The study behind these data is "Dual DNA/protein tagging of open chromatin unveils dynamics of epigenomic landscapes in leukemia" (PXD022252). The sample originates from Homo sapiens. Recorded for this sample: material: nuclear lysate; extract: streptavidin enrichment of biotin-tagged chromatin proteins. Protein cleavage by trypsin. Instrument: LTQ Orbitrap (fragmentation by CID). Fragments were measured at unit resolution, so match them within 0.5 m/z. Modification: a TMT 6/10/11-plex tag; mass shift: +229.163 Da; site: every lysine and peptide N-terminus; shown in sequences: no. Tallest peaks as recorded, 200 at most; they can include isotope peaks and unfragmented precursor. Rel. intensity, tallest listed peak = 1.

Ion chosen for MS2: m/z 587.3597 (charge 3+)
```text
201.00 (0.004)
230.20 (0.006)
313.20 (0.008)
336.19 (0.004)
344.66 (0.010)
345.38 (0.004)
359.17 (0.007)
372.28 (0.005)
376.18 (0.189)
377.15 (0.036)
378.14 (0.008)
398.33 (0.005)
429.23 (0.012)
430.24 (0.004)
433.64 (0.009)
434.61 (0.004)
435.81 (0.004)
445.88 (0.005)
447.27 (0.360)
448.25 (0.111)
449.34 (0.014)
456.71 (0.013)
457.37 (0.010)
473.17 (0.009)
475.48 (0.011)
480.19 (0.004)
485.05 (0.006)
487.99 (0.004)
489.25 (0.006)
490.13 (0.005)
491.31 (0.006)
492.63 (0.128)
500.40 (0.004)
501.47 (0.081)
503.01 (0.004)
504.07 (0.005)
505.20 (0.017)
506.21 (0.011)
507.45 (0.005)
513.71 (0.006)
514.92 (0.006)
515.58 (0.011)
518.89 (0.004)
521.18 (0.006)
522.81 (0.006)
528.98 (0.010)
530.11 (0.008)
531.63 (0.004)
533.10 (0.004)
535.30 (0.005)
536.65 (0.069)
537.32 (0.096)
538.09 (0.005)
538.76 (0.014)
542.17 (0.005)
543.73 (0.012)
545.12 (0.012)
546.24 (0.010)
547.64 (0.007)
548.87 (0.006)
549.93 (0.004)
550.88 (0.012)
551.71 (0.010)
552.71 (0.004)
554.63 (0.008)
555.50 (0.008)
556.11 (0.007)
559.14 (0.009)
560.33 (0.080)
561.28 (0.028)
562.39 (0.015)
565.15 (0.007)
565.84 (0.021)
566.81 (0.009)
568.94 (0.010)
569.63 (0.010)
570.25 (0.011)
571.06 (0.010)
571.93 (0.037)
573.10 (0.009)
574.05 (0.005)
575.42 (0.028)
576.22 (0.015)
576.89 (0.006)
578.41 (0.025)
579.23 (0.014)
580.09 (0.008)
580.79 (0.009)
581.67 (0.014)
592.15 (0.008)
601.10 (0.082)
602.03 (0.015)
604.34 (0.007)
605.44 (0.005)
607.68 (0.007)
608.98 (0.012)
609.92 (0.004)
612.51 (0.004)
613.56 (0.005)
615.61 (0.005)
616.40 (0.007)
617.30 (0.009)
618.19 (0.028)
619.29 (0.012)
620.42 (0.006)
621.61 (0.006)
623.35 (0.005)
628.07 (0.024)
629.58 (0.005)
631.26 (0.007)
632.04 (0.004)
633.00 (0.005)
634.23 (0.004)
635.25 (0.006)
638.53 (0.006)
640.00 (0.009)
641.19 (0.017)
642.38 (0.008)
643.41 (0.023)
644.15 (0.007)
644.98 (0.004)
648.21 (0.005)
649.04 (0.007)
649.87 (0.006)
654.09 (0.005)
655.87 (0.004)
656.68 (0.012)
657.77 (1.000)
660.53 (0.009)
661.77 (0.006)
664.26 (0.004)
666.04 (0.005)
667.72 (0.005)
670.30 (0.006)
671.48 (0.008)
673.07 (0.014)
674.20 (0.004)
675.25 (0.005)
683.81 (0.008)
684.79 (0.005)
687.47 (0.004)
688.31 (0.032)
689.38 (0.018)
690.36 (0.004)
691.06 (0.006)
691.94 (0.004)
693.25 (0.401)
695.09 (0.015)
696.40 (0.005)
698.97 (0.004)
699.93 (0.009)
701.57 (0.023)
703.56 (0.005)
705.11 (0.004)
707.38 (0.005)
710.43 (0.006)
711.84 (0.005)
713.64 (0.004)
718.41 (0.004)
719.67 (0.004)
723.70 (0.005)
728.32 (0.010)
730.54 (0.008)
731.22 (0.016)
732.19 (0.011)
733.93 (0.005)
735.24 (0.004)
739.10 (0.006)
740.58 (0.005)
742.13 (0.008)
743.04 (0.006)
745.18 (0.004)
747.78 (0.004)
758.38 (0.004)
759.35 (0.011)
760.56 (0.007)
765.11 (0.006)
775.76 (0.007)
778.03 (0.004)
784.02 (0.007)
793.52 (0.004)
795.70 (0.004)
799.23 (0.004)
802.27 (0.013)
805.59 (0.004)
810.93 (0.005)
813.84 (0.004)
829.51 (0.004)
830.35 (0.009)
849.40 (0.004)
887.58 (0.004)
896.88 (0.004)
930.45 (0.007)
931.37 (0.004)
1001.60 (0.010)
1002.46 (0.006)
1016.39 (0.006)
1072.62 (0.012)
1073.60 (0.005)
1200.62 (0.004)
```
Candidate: GLQISTTAAQIAK
ID confidence: 0.99
Molecular formula: C72[13C]8H140N18[15N]2O23
Theoretical neutral mass: 1759.0609 Da
Precursor mass error: -2.1 ppm
Share of listed intensity explained: 63%
Protein's organism: Homo sapiens
Measured neutral mass: 1759.057 Da
Matched peaks:
y1: 376.18
y1 iso1: 377.15
y2: 447.27
y2 iso1: 448.25
b8-H2O++ or b8-NH3++: 492.63
b8++: 501.47
b9++: 536.65
y3: 560.33
y3 iso1: 561.28
b10++: 601.10
b11++: 657.77
y4: 688.31
y4 iso1: 689.38
b12++: 693.25